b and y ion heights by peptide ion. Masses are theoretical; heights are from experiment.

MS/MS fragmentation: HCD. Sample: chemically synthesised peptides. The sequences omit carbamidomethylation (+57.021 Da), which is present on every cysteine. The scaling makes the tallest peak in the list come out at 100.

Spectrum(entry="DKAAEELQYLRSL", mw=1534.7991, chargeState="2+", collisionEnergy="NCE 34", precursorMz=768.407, peakList=[(1317.680, 1, "b11"), (1292.684, 79, "y11"), (1221.647, 100, "y10"), (1161.579, 3, "b10"), (1150.610, 79, "y9"), (1048.495, 2, "b9"), (1021.568, 75, "y8"), (892.525, 71, "y7"), (885.431, 5, "b8"), (779.441, 68, "y6"), (757.373, 7, "b7"), (710.893, 15, "y12^2"), (702.859, 2, "b12^2"), (659.344, 8, "b11^2"), (651.382, 54, "y5"), (644.289, 11, "b6"), (515.246, 15, "b5"), (488.319, 30, "y4"), (443.219, 5, "b8^2"), (386.203, 29, "b4"), (375.235, 40, "y3"), (315.166, 77, "b3"), (244.129, 72, "b2"), (219.134, 4, "y2"), (132.102, 2, "y1")])

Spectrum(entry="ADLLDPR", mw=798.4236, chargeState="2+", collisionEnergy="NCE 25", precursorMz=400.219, peakList=[(728.394, 6, "y6"), (613.367, 17, "y5"), (528.266, 1, "b5"), (500.283, 16, "y4"), (413.239, 1, "b4"), (387.199, 11, "y3"), (364.701, 1, "y6^2"), (307.187, 5, "y5^2"), (300.155, 12, "b3"), (272.172, 100, "y2"), (250.645, 1, "y4^2"), (187.071, 11, "b2"), (175.119, 2, "y1")])

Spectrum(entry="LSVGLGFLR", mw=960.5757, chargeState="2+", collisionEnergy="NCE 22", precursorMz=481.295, peakList=[(848.499, 30, "y8"), (787.471, 1, "b8"), (761.467, 65, "y7"), (674.387, 1, "b7"), (662.398, 100, "y6"), (605.377, 21, "y5"), (527.319, 1, "b6"), (492.293, 69, "y4"), (470.297, 11, "b5"), (435.271, 8, "y3"), (424.753, 5, "y8^2"), (381.237, 47, "y7^2"), (357.213, 15, "b4"), (331.703, 1, "y6^2"), (303.192, 3, "y5^2"), (300.192, 4, "b3"), (288.203, 3, "y2"), (201.123, 51, "b2"), (175.119, 4, "y1")])

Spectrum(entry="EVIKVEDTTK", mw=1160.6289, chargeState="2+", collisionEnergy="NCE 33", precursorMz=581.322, peakList=[(1032.594, 2, "y9"), (1015.531, 1, "b9"), (933.525, 51, "y8"), (914.483, 2, "b8"), (820.441, 87, "y7"), (813.435, 9, "b7"), (698.408, 4, "b6"), (692.346, 100, "y6"), (593.278, 39, "y5"), (569.366, 8, "b5"), (516.800, 7, "y9^2"), (470.297, 5, "b4"), (467.266, 28, "y8^2"), (464.235, 18, "y4"), (410.724, 29, "y7^2"), (349.208, 28, "y3"), (342.202, 7, "b3"), (248.160, 18, "y2"), (229.118, 59, "b2"), (147.113, 25, "y1")])

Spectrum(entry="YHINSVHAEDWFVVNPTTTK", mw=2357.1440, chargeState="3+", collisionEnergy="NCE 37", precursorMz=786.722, peakList=[(1192.636, 5, "y10"), (1166.522, 10, "b10"), (1006.557, 8, "y9"), (859.488, 19, "y8"), (851.416, 5, "b7"), (760.420, 23, "y7"), (750.339, 5, "b12^2"), (714.357, 12, "b6"), (676.805, 9, "b11^2"), (661.352, 27, "y6"), (615.289, 6, "b5"), (583.765, 28, "b10^2"), (547.309, 65, "y5"), (528.257, 7, "b4"), (526.251, 6, "b9^2"), (461.730, 5, "b8^2"), (450.256, 6, "y4"), (426.212, 18, "b7^2"), (414.214, 20, "b3"), (349.208, 22, "y3"), (301.130, 100, "b2"), (248.160, 14, "y2"), (147.113, 19, "y1")])